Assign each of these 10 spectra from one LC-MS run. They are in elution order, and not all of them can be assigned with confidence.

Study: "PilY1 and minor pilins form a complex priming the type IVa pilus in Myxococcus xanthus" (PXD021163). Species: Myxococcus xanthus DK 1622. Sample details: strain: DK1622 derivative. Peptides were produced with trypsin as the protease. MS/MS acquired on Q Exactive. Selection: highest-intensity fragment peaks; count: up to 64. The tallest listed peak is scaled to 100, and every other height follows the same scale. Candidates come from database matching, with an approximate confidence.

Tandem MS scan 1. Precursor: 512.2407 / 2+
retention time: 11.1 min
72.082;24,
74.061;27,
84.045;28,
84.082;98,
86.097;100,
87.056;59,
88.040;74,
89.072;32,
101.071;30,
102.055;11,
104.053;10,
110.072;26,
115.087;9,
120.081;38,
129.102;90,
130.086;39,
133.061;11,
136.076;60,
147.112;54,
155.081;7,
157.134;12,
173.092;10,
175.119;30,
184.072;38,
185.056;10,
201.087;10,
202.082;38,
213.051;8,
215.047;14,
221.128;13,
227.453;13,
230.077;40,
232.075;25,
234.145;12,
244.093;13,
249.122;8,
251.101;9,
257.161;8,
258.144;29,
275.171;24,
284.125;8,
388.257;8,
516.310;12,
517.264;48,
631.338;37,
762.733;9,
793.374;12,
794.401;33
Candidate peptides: unassigned
Neutral mass: 1022.467 Da

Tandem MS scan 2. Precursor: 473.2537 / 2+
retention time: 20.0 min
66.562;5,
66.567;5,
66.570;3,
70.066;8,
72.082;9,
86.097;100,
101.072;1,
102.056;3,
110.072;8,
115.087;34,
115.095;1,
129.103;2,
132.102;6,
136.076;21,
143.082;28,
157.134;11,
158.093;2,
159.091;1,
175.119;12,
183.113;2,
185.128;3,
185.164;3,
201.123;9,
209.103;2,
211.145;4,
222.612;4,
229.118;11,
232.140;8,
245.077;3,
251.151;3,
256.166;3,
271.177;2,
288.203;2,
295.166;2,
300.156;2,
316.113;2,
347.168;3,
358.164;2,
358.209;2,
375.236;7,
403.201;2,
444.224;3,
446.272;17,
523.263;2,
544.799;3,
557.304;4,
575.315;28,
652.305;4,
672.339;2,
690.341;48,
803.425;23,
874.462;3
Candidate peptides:
- ALDAELSAR: 0.90
Elemental formula: C39H68N12O15 | Precursor mass error: +0.1 ppm | Intensity explained: 39% | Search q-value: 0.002 | Protein: Flagellar biosynthesis protein FliO (MXAN_2446, Q1D9K7) | Residues: 131-139 | Neutral mass: 944.493 Da
Marked peaks:
86.097 → imm(L/I)
575.315 → y5
446.272 → y4
175.119 → y1
157.134 → a2
557.304 → y5-H2O
185.128 → b2
874.462 → y8
102.056 → imm(E)
316.113 → int. DAE
158.093 → y1-NH3
300.156 → b3

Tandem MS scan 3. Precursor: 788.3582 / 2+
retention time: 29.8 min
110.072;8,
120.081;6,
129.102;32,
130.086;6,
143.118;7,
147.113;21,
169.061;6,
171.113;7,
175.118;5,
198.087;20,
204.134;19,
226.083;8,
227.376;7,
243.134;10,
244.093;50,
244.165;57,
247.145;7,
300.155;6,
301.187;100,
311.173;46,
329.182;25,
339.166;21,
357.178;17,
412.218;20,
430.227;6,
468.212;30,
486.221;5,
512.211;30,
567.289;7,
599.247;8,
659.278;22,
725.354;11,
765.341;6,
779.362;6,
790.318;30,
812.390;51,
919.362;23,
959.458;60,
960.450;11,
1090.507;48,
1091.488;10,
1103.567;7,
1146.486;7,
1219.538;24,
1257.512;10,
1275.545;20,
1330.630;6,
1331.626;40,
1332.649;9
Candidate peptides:
- EGGLEMFSSAHEPGK: 0.99
Elemental formula: C67H102N18O24S | Precursor mass error: -1.1 ppm | Intensity explained: 66% | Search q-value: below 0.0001 | Protein: Uncharacterized protein (MXAN_0910, Q1DDV2) | Residues: 70-84 | Neutral mass: 1574.702 Da
Marked peaks:
301.187 → y3
959.458 → y9
812.390 → y8
244.093 → b3
1090.507 → y10
129.102 → y1-H2O
468.212 → b5-H2O
329.182 → a4
1219.538 → y11
147.113 → y1
339.166 → b4-H2O
1275.545 → b12
412.218 → y4-H2O
204.134 → y2
357.178 → b4
725.354 → y7
243.134 → int. LE
1257.512 → b12-H2O
599.247 → b6-H2O
110.072 → imm(H)
226.083 → b3-H2O
567.289 → y5
143.118 → int. GL-CO
171.113 → int. GL
1146.486 → b11
430.227 → y4
130.086 → y1-NH3
169.061 → b2-H2O
779.362 → prec-H2O++
300.155 → int. GLE
120.081 → imm(F)
486.221 → b5

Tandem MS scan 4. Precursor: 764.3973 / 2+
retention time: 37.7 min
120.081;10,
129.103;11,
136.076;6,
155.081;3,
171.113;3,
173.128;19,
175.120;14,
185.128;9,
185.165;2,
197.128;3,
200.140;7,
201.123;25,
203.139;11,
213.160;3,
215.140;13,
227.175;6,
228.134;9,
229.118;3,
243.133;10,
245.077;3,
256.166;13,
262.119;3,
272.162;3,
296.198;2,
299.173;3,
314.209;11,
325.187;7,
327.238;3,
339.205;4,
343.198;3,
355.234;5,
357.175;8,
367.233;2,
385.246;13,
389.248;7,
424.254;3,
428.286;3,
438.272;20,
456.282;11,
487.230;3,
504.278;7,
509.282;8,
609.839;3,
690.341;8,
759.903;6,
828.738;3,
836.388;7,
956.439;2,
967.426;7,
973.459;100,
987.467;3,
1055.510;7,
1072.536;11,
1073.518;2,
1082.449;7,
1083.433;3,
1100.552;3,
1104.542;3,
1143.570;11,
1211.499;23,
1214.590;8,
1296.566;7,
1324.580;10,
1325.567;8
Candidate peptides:
- TVLAAVPADADDITR: 0.90
Elemental formula: C65H110N18O24 | Precursor mass error: -9.2 ppm | Intensity explained: 62% | Neutral mass: 1526.780 Da
Marked peaks:
973.459 → y9
201.123 → b2
438.272 → b5-H2O
173.128 → a2
175.120 → y1
385.246 → b4
215.140 → int. IT
256.166 → int. LAA
1143.570 → y11
456.282 → b5
314.209 → b3
1072.536 → y10
185.128 → int. LA
690.341 → y6
1214.590 → y12
389.248 → y3
1055.510 → y10-NH3
504.278 → y4
355.234 → int. VLAA
339.205 → int. AAVP
171.113 → int. AV
487.230 → y9++
229.118 → int. DI
213.160 → int. VL
428.286 → a5
197.128 → int. VP
296.198 → b3-H2O
185.165 → int. VL-CO
367.233 → b4-H2O
956.439 → y9-NH3

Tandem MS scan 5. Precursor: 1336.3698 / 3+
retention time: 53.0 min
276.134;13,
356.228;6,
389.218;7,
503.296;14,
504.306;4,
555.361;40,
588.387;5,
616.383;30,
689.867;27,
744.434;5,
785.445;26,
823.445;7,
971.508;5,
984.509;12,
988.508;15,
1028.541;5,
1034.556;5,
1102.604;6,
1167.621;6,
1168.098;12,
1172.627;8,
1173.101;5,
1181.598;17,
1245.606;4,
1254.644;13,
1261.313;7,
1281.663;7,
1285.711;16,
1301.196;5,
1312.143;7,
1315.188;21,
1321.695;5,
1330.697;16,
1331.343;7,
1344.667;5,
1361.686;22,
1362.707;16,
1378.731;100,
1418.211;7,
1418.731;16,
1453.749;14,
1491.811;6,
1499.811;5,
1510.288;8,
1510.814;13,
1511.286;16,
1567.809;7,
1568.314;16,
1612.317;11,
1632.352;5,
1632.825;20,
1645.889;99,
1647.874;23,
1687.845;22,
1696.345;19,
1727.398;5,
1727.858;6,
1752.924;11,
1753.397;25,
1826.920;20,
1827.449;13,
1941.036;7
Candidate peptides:
- KVQFIQEDLAIVDTTHEVTGHPGLPPGVQDTEPGLLR: 0.99
Elemental formula: C178H284N48O57 | Precursor mass error: +1.9 ppm | Intensity explained: 73% | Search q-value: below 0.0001 | Protein: DUF4440 domain-containing protein (MXAN_4269, Q1D4H9) | Residues: 99-135 | Neutral mass: 4006.088 Da
Marked peaks:
1378.731 → y13
1645.889 → y16
555.361 → y5
616.383 → b5
689.867 → y13++
785.445 → y7
1361.686 → y26++
1687.845 → y32-NH3++
1315.188 → b24++
1696.345 → y32++
1181.598 → b21++
1330.697 → prec-NH3+++
1568.314 → y30++ isotope
1285.711 → b11
988.508 → b8
503.296 → b4
1453.749 → y28++
276.134 → int. QF
1254.644 → y24++
984.509 → b17++
1752.924 → y33++
1510.288 → y29++
1172.627 → b10
1312.143 → y25++
1941.036 → y19
1418.211 → y27++
389.218 → int. QFI
823.445 → y16++
1281.663 → y12
1567.809 → y30++
356.228 → b3
1491.811 → y14
588.387 → a5
1499.811 → b13
744.434 → b6
1632.352 → y31++
1173.101 → b21-NH3++
1028.541 → y9

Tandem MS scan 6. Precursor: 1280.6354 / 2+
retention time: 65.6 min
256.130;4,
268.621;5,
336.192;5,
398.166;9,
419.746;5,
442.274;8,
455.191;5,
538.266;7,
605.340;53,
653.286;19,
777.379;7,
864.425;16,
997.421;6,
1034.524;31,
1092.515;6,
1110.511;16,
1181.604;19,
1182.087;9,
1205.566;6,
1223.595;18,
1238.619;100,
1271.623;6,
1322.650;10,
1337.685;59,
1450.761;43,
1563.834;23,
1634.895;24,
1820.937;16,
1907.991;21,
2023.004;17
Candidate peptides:
- PTGPGGADSGEALLVGFGLSGDYGPLR: 0.90
Elemental formula: C113H174N30O38 | Precursor mass error: -1.7 ppm | Intensity explained: 95% | Neutral mass: 2559.256 Da
Marked peaks:
1238.619 → y12
1337.685 → y13
605.340 → y5
1450.761 → y14
1034.524 → y10
1634.895 → y16
1563.834 → y15
1907.991 → y19
653.286 → b8
1181.604 → y11
1223.595 → b14
2023.004 → y20
1110.511 → b13
864.425 → y8
1820.937 → y18
1322.650 → b15
398.166 → int. PGGAD
442.274 → y4
777.379 → y7
538.266 → b7
997.421 → b12
1271.623 → prec-H2O++
1092.515 → b13-H2O
1205.566 → b14-H2O
256.130 → b3

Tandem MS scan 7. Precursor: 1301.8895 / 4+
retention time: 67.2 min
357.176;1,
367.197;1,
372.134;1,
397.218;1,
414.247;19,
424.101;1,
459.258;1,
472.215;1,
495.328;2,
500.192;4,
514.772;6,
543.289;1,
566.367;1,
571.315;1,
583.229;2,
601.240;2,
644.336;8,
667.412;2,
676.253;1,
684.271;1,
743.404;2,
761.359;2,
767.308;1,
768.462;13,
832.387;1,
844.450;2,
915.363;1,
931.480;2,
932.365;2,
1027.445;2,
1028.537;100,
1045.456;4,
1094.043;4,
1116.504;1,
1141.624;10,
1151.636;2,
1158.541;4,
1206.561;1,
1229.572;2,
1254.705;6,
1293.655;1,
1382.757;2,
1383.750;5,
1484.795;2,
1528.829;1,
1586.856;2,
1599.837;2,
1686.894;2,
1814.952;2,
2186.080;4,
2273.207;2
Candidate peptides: no reliable match
Neutral mass: 5203.529 Da

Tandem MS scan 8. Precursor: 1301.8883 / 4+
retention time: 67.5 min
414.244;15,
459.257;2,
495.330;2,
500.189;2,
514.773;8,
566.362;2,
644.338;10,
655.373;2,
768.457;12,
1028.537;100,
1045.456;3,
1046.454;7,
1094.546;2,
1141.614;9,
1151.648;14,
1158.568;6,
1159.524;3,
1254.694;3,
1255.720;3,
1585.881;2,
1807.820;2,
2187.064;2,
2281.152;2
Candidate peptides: unknown
Neutral mass: 5203.524 Da

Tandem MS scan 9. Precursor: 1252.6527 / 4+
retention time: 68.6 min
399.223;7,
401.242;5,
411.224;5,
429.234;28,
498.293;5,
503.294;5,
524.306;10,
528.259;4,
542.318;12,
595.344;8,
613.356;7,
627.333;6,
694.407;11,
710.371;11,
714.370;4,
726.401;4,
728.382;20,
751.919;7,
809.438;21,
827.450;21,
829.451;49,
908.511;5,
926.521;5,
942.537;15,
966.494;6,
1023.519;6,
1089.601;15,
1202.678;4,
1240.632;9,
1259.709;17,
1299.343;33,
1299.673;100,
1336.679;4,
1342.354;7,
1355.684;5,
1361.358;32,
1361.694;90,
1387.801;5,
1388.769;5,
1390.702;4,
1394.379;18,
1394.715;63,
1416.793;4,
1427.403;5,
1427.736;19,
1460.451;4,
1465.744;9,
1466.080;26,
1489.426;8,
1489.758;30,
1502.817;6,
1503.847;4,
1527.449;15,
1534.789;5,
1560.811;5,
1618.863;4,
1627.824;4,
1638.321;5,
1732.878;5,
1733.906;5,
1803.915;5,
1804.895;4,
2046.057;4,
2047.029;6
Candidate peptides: none found
Neutral mass: 5006.582 Da

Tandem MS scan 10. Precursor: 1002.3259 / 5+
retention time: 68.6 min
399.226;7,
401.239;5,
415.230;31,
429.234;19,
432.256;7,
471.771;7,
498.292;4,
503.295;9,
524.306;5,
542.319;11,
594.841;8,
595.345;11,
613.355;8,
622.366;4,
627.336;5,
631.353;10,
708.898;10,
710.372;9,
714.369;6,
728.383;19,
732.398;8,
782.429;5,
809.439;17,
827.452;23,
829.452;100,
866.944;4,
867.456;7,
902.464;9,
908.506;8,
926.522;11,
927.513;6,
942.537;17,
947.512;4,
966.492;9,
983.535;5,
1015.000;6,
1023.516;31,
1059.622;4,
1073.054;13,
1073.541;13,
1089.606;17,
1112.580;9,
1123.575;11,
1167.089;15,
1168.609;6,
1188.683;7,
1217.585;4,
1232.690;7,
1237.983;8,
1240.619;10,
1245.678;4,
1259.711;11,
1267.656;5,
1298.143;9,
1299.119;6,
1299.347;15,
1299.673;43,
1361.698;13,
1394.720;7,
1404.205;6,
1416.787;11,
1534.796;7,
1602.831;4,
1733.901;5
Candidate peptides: no confident match
Neutral mass: 5006.593 Da